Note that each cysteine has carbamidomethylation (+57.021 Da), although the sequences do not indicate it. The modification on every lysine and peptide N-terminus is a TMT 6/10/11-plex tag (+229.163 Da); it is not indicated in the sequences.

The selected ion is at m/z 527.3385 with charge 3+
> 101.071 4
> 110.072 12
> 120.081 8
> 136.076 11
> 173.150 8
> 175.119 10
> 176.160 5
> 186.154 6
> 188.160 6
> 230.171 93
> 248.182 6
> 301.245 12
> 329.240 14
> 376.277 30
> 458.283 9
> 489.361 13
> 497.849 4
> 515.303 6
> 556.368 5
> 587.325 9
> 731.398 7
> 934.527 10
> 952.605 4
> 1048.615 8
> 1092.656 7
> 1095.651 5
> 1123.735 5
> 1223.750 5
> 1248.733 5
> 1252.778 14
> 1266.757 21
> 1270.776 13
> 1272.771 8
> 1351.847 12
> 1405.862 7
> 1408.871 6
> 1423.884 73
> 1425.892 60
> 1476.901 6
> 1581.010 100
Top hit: VEEFKLK
Chance of being right: 0.90
Formula: C66[13C]12H129N12[15N]3O18 | Theoretical neutral mass: 1578.9954 Da | Intensity explained: 29% | Measured neutral mass: 1578.994 Da | Order not shown by the fragments: F4-K5
Matched peaks: {"230.17": "intact tag", "376.28": "y1", "329.24": "b1", "489.36": "y2", "301.25": "a1", "587.33": "b3", "458.28": "b2", "120.08": "imm F"}

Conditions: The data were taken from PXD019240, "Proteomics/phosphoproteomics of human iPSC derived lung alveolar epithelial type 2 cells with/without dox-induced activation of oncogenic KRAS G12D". Material from Homo sapiens was analysed. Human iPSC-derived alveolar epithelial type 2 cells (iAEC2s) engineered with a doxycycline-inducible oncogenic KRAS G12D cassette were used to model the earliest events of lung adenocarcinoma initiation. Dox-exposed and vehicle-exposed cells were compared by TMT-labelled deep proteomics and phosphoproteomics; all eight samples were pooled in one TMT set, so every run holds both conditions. Experimental condition: strain: iPSC line with NKX2-1 GFP and SFTPC tdTomato reporters; material: iPSC-derived alveolar epithelial type 2 cells; genotype: doxycycline-inducible KRAS G12D in AAVS1; extract: whole proteome; tmt mix: doxycycline vs vehicle. The digest was prepared with trypsin. MS used: Q Exactive HF-X. Note that fragments of known charge are reported as if singly charged.